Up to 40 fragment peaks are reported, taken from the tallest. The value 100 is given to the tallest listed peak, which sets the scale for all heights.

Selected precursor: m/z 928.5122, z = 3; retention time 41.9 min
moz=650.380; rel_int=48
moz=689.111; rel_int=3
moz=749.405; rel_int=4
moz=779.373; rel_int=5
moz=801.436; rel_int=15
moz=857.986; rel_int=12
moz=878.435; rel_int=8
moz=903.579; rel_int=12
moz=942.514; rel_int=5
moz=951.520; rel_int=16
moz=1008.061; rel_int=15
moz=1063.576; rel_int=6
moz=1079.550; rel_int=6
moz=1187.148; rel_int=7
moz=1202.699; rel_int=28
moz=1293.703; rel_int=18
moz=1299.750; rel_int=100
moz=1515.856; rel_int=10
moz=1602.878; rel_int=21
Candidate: VVSQDLQLWLSNTPPSDGKFVLLAR
P(correct): 60%
Neutral mass: 2782.515 Da
Assignments:
moz=650.380; rel_int=48; label=y12++
moz=689.111; rel_int=3; label=?
moz=749.405; rel_int=4; label=y14-NH3++
moz=779.373; rel_int=5; label=?
moz=801.436; rel_int=15; label=y15++
moz=857.986; rel_int=12; label=y16++
moz=878.435; rel_int=8; label=?
moz=903.579; rel_int=12; label=y8
moz=942.514; rel_int=5; label=y17-NH3++
moz=951.520; rel_int=16; label=?
moz=1008.061; rel_int=15; label=?
moz=1063.576; rel_int=6; label=?
moz=1079.550; rel_int=6; label=?
moz=1187.148; rel_int=7; label=?
moz=1202.699; rel_int=28; label=y11
moz=1293.703; rel_int=18; label=?
moz=1299.750; rel_int=100; label=y12
moz=1515.856; rel_int=10; label=?
moz=1602.878; rel_int=21; label=?

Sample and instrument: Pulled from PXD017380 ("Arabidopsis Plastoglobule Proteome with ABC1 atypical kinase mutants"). The analysed material came from Arabidopsis thaliana. The sample: strain: Col-0; time: 2.5 weeks growth; medium: soil, 16 hour photoperiod. The enzyme used for digestion was trypsin. The data come from Q Exactive.